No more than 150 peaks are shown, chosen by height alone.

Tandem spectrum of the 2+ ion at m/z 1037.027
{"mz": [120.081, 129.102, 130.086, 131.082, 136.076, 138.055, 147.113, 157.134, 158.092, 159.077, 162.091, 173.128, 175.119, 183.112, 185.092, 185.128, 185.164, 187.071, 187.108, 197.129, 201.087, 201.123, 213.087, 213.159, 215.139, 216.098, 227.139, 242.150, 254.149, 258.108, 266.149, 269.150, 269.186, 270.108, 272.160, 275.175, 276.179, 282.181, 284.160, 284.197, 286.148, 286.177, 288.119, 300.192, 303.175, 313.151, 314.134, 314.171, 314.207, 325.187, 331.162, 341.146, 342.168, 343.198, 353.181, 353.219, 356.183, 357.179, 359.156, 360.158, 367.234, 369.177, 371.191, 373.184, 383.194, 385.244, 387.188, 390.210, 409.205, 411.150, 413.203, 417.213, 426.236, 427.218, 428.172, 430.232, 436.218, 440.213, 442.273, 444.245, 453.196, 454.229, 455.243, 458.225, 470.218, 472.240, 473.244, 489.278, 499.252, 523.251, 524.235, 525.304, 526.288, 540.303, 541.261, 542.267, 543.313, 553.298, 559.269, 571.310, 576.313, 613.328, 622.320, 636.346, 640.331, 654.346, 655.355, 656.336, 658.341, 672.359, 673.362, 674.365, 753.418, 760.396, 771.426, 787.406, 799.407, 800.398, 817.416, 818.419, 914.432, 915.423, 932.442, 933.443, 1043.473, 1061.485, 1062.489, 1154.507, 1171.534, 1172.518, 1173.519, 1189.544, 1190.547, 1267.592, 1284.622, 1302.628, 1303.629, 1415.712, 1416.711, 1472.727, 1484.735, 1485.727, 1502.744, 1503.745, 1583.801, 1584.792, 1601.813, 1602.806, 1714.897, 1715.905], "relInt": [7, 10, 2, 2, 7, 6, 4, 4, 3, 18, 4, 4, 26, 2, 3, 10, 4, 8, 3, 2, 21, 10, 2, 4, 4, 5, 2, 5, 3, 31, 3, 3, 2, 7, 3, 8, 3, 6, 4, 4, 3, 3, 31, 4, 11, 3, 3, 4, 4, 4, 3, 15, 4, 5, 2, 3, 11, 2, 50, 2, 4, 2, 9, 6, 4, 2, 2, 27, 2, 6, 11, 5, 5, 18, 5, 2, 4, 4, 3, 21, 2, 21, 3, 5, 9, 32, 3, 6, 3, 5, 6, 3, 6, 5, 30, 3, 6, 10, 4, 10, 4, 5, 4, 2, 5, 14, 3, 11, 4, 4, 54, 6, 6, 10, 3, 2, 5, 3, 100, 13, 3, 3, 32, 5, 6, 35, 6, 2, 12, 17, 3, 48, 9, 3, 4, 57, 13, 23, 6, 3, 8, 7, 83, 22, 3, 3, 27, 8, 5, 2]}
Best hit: TGEALVSLLQEDGSPSVSQR
Chance of being right: 99%
Calculated mass: 2072.0386 Da
Intensity explained: 78%
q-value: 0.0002
Protein's organism: Treponema denticola
Measured neutral mass: 2072.039 Da
Residues whose order the peaks leave open: T1-G2
Fragment matches: 131.082: a2; 157.134: int. AL-CO; 158.092: y1-NH3; 159.077: b2; 173.128: int. SL-CO; 175.119: y1; 183.112: int. SL-H2O; 185.092: int. SP; 185.128: int. AL; 185.164: int. LV-CO; 187.071: int. GE; 187.108: int. VS; 201.087: int. EA; 201.123: int. SL; 213.159: int. LV; 216.098: int. SQ; 242.150: int. LQ; 258.108: int. QE; 266.149: int. PSV-H2O; 270.108: b3-H2O; 282.181: int. LVS-H2O; 284.160: int. PSV; 284.197: int. ALV; 286.148: y2-NH3; 288.119: b3; 300.192: int. LVS; 303.175: y2; 314.171: int. EAL; 314.207: int. SLL; 331.162: a4; 341.146: b4-H2O; 353.181: int. LQE-H2O; 359.156: b4; 360.158: b4 13C; 371.191: int. LQE; 373.184: y3-NH3; 390.210: y3; 444.245: a5; 454.229: b5-H2O; 472.240: b5; 473.244: b5 13C; 489.278: y4; 499.252: int. PSVSQ; 543.313: a6; 553.298: b6-H2O; 571.310: b6; 576.313: y5; 640.331: b7-H2O; 656.336: y6-NH3; 658.341: b7; 673.362: y6; 674.365: y6 13C; 753.418: b8-H2O; 760.396: y7; 771.426: b8; 799.407: y8-H2O; 817.416: y8; 818.419: y8 13C; 914.432: y9-H2O; 915.423: y9-NH3; 932.442: y9; 933.443: y9 13C; 1043.473: y10-H2O; 1061.485: y10; 1062.489: y10 13C; 1171.534: y11-H2O; 1172.518: y11-NH3; 1173.519: y11-NH3 13C; 1189.544: y11; 1190.547: y11 13C; 1284.622: y12-H2O; 1302.628: y12; 1303.629: y12 13C; 1415.712: y13; 1416.711: y13 13C; 1484.735: y14-H2O; 1485.727: y14-H2O 13C; 1502.744: y14; 1503.745: y14 13C; 1583.801: y15-H2O; 1584.792: y15-H2O 13C; 1601.813: y15; 1602.806: y15 13C; 1714.897: y16; 1715.905: y16 13C

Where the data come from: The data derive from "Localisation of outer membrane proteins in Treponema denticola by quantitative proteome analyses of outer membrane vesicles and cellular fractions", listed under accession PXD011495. Species sampled: Treponema denticola ATCC 35405. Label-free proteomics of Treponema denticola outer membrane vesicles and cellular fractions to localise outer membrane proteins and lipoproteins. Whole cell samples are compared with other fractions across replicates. The sample: strain: ATCC 35405. The digest was prepared with trypsin. Instrument for these spectra: Q Exactive.